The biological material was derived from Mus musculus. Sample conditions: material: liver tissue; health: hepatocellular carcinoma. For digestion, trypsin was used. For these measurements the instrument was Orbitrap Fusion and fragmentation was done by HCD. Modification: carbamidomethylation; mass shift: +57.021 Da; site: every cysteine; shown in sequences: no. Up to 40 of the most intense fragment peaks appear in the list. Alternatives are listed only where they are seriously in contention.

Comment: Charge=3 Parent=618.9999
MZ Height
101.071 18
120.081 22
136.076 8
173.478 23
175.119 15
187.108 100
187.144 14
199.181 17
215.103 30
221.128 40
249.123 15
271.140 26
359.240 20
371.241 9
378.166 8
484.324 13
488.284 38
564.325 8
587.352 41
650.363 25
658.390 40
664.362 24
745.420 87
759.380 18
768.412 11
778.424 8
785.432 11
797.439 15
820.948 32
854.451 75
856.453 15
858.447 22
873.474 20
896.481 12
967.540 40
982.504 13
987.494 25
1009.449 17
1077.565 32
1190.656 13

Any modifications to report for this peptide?
Yes. What should be reported: a diglycine remnant of ubiquitin on K4.

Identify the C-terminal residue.
R, arginine.

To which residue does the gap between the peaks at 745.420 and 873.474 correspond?
Difference 128.054, in line with glutamine (Q) (residue mass 128.059).

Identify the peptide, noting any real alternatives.
DVAK(gg)HLGFQSAVEALR [0.99]

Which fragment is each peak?
Imm-Q 101.07, Imm-F 120.08, y1 175.12, a2 187.11, b2 215.10, y3 359.24, y4 488.28, internal-AK(gg)HL 564.33, y5 587.35, y6 658.39, y12^2+ 664.36, y7 745.42, b6 778.42, y13^2+ 785.43, y14^2+ 820.95, y8-NH3 856.45, y8 873.47, b8 982.50, y10 1077.57, y11 1190.66

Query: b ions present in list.
b2, b6 and b8.

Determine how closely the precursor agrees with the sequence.
We calculate m/z 618.9989, so the error is +1.7 ppm.

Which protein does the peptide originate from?
Ketohexokinase (Khk, E9Q1Q9), residues 239 to 254.

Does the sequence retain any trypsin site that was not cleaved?
It has none.